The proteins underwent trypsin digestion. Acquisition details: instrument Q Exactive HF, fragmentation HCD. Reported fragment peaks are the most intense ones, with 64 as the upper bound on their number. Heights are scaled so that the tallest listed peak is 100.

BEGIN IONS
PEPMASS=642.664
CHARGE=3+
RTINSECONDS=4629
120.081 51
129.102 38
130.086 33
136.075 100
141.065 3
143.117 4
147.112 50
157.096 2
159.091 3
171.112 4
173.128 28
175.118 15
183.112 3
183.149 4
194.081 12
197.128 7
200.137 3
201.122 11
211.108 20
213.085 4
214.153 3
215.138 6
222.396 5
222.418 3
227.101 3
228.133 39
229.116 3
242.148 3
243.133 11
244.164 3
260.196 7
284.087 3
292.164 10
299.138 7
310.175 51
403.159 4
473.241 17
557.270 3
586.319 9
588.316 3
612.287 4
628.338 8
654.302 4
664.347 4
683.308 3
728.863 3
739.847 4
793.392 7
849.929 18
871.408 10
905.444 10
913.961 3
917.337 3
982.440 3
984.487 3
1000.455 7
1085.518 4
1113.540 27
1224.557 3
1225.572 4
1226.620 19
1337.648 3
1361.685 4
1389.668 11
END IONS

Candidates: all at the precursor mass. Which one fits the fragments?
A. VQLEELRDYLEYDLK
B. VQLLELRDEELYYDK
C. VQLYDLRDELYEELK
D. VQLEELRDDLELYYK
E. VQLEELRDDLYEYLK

Choice D (VQLEELRDDLELYYK). b and y ions with a match: 8 for A, 5 for B, 6 for C, 10 for D and 8 for E.

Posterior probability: 99%
Fragment ions: 147.112 y1; 310.175 y2; 473.241 y3; 586.319 y4; 664.347 y10++; 728.863 y11++; 793.392 y12++; 849.929 y13++; 913.961 y14++; 228.133 b2; 129.102 y1-H2O; 130.086 y1-NH3; 292.164 y2-H2O; 905.444 y14-NH3++; 211.108 b2-NH3; 200.137 a2; 201.122 int DL-CO; 214.153 int QL-CO; 215.138 int LE-CO; 229.116 int DL; 242.148 int QL; 243.133 int LE; 136.075 Imm-Y